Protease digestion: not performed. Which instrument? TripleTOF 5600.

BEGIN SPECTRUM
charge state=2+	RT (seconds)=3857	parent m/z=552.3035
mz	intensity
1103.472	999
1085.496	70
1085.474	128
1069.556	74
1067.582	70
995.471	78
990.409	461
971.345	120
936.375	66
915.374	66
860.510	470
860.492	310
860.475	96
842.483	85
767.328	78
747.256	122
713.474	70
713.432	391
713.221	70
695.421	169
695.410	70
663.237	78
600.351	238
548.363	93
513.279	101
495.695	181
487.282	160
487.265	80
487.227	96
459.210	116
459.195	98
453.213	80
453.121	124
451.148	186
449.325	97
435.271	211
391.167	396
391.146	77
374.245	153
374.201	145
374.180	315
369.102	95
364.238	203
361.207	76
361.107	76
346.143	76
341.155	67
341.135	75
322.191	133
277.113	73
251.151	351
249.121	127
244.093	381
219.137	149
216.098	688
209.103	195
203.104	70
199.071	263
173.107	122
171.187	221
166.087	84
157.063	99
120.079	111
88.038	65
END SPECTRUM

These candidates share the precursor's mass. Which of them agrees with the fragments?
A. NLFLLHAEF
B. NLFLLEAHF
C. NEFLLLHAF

Pick C, NEFLLLHAF. Matched b and y fragment ions: 1 for A, 2 for B and 8 for C.

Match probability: 99%
Peaks accounted for:
ion	m/z
immonium F	120.08
y1	166.09
a2	216.10
b2	244.09
y3	374.18
internal FLL	374.25
b3	391.17
internal LLHA	435.27
b4-NH3	487.23
y4	487.27
y5	600.35
y6	713.43
y7	860.51